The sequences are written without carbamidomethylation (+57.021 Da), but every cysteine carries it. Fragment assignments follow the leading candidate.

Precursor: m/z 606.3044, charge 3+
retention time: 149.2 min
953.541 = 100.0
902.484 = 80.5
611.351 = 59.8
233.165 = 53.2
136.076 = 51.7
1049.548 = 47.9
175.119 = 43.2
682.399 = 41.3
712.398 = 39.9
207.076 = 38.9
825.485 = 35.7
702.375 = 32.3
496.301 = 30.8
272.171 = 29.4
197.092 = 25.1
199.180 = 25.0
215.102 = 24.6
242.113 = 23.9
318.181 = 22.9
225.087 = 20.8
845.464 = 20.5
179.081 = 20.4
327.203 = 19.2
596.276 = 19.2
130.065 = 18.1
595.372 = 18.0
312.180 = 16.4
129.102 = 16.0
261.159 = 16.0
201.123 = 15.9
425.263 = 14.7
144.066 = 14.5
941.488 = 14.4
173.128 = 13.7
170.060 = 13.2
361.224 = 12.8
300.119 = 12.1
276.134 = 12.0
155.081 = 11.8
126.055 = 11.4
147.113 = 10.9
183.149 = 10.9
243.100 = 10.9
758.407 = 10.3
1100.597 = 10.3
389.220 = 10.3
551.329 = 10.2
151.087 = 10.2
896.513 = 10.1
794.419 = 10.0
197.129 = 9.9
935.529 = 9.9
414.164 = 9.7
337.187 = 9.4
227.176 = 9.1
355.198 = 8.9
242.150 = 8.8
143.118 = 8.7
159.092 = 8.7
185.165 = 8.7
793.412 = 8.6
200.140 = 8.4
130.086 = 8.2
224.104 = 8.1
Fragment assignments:
y(8) 902.48
imm Y 136.08
y(9) 1049.55
y(1) 175.12
y(6) 682.40
y(13)++ 702.38
y(4) 496.30
a(2) 215.10
int(PGS) 242.11
int(LFG) 318.18
b(2)-H2O 225.09
y(7) 845.46
y(5) 595.37
y(2) 312.18
y(3) 425.26
a(1) 144.07
b(3) 300.12
b(2) 243.10
b(4) 414.16
int(PGSL) 355.20
int(PGS-H2O) 224.10
Best candidate: (ac)-EAGNPGSLFGYSVALHR (99%)
Precursor mass error: +0.5 ppm
Intensity explained: 41%
Backbone bonds with an ion: 12 of 16
From protein: Integrin alpha-3 (ITGA3, P26006)
Stretches of unproven order: E1-A2, P5-L8

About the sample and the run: The analysed material came from Homo sapiens. Recorded for this sample: strain: OVISE; material: cultured cells; genotype: ARID1A mutant with tet-inducible wild-type ARID1A; treatment: doxycycline (ARID1A induction); dose: 1 µg/ml; time: 96 h; medium: RPMI 1640 with 10% fetal calf serum. The protease used was trypsin. Tandem mass spectra were obtained by HCD.